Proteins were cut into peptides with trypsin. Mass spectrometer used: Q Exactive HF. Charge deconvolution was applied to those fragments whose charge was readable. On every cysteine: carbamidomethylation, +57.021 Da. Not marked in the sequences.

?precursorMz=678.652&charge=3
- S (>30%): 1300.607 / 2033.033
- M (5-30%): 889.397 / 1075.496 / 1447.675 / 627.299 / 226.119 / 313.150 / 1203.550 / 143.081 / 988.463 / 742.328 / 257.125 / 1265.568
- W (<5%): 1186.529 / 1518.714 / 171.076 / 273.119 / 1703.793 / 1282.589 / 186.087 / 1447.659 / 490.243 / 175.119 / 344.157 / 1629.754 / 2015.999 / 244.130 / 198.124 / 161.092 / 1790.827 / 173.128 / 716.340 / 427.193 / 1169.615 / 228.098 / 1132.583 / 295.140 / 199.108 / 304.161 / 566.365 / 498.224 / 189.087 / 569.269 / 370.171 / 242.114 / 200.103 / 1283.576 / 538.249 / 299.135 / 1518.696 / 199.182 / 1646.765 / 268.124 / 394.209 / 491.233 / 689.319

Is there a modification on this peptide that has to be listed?
Negative.

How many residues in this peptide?
Residue count: 18.

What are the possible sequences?
AATSGQAFPQSVFDHWER
Est. probability: 99%

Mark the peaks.
y10 at 1300.607, y6 at 889.397, y8 at 1075.496, y11 at 1447.675, y4 at 627.299, b3-H2O at 226.119, b4-H2O at 313.150, y9 at 1203.550, b2 at 143.081, y7 at 988.463, y5 at 742.328, GQA internal at 257.125, y9-NH3 at 1186.529, y12 at 1518.714, TS-H2O internal at 171.076, SGQ internal at 273.119, y14 at 1703.793, y10-H2O at 1282.589, GQ internal at 186.087, y3 at 490.243, y1 at 175.119, SGQA internal at 344.157, y13-NH3 at 1629.754, b3 at 244.130, TS-CO internal at 161.092, y15 at 1790.827, b8-H2O at 716.340, y2 at 304.161, TS internal at 189.087, b7-H2O at 569.269, b5-H2O at 370.171, QA internal at 200.103, y10-NH3 at 1283.576, y8²⁺ at 538.249, y13 at 1646.765

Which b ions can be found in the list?
b2 and b3.

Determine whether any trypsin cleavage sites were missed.
None.

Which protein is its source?
Elongation factor 2 (SMACR_00852, A0A8S9A7J5), residues 787 to 804.

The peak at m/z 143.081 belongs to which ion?
Peak m/z 143.081 -> b2: the first 2 residues (AA), charge 1+.